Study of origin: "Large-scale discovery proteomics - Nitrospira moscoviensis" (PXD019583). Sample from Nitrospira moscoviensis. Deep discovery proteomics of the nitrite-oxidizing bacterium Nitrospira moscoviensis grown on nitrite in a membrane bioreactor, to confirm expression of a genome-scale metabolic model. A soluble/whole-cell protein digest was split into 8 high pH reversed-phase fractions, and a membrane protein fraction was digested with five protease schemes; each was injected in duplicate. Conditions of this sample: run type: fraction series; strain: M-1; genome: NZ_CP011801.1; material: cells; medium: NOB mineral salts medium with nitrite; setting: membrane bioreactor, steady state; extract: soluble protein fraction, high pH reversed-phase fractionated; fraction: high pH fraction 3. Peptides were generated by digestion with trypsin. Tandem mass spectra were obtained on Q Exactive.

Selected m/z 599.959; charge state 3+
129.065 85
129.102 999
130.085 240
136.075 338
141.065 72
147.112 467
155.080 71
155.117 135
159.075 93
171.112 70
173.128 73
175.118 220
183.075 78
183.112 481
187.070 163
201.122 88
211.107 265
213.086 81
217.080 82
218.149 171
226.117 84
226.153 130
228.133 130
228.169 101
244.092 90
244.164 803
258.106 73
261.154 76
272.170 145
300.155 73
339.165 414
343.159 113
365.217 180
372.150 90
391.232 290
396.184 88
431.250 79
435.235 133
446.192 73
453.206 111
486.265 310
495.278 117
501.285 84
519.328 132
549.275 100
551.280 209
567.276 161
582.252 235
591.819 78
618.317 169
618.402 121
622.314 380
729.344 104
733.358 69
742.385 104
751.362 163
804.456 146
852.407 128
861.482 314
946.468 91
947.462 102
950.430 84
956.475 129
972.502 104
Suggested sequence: KLAGMTGTADTEAGEFAK
Estimated probability: 0.90
Not ruled out: none found
Modified residues: none
Theoretical neutral mass: 1796.8615 Da
Share of listed intensity explained: 34%
Bond coverage: 8 of 17
Order not fixed by the main ion series: K1-M5, T6-D10, G14-E15
Matched peaks: 129.102 [y1-H2O]; 130.085 [y1-NH3]; 147.112 [y1]; 183.112 [y3^2+]; 201.122 [y2-NH3]; 218.149 [y2]; 258.106 [int. EAG]; 365.217 [y3]; 501.285 [b5]; 551.280 [y5]; 622.314 [y6]; 742.385 [b8-H2O]; 751.362 [y7]; 852.407 [y8]; 946.468 [b10]